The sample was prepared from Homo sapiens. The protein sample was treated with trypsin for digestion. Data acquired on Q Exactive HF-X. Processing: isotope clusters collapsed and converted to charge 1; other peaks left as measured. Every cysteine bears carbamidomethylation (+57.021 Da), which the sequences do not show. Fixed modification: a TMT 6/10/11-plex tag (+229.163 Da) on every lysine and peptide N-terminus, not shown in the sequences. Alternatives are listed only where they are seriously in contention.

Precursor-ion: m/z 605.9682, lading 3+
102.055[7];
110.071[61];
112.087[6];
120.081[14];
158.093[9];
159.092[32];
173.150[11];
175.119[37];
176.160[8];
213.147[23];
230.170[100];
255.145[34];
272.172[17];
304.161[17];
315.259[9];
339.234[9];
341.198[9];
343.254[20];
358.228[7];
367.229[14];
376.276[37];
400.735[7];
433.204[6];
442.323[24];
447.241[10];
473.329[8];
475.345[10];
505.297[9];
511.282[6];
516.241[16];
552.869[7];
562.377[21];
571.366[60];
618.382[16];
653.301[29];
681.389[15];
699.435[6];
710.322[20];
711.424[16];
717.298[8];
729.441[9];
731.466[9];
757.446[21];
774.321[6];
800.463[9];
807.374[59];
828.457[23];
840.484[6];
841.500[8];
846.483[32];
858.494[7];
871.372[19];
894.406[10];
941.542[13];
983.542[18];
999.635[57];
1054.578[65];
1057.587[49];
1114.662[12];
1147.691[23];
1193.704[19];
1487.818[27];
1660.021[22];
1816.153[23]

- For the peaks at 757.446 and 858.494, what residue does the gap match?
  The interval measures 101.048 and matches threonine (T), residue mass 101.048.

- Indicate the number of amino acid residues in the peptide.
  Peptide length = 13 residues.

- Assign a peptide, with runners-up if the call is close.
  LVEWTSPGHM(ox)EER
Confidence: high
Close rivals: none in contention

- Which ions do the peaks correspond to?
  102.055 → Imm-E
110.071 → Imm-H
112.087 → Imm-R-NH3
158.093 → y1-NH3
159.092 → Imm-W
175.119 → y1
230.170 → whole tag
304.161 → y2
315.259 → a1
343.254 → b1
433.204 → y3
442.323 → b2
516.241 → y4-CH4SO
571.366 → b3
653.301 → y5-CH4SO
710.322 → y6-CH4SO
717.298 → y5
757.446 → b4
774.321 → y6
807.374 → y7-CH4SO
840.484 → b5-H2O
858.494 → b5
871.372 → y7
894.406 → y8-CH4SO

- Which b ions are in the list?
  b1, b2, b3, b4 and b5.

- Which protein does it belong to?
  Serpin B13 (SERPINB13, Q9UIV8), residues 267 to 279.

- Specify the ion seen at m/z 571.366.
  Ion b3 is the peak at m/z 571.366: the first 3 residues (LVE), charge 1+.

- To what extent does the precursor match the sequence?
  We calculate m/z 605.9681, so the error is +0.2 ppm.